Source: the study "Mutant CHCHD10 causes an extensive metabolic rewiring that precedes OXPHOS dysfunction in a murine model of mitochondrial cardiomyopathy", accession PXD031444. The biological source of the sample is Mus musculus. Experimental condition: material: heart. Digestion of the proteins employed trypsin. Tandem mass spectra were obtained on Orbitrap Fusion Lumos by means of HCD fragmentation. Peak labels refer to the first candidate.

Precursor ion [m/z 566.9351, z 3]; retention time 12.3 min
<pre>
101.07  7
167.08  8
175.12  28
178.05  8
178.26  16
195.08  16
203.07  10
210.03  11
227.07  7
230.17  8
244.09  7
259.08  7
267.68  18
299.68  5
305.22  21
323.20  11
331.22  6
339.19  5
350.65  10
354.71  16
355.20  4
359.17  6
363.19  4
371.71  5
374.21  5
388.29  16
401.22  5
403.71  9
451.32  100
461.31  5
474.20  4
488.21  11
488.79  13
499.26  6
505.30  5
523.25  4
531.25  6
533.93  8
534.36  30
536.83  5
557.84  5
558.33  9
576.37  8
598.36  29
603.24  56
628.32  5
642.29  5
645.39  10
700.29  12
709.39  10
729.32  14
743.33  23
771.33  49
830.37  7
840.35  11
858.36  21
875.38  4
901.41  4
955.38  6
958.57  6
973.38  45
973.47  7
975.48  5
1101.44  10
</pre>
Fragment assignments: 101.07: Imm-Q; 203.07: internal-DS; 227.07: b2-H2O+; 244.09: internal-DQ; 267.68: y2-CH4SO++; 299.68: y2++; 305.22: cleaved tag; 350.65: b6++; 355.20: y3-NH3++; 359.17: internal-DSR; 451.32: y1+; 474.20: internal-DSRD; 488.21: b4+; 534.36: y2-CH4SO+; 598.36: y2+; 603.24: b5+; 700.29: b6+; 709.39: y3-NH3+; 743.33: a7+; 771.33: b7+; 830.37: a8+; 840.35: b8-H2O+; 858.36: b8+; 955.38: b9-H2O+; 973.38: b9+; 1101.44: b10+
Assignment: (+42.01)-SDSRDPASDQM(+15.99)K(+304.21) (confidence 99%)
PTMs: acetylation on the N-terminus, oxidation on M11 and a TMTpro tag on K12; Chemical formula: C61[13C]7H112N18[15N]2O28S; Matched intensity: 62%; Cleavages seen: 8 of 11; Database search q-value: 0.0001; Organism: Mus musculus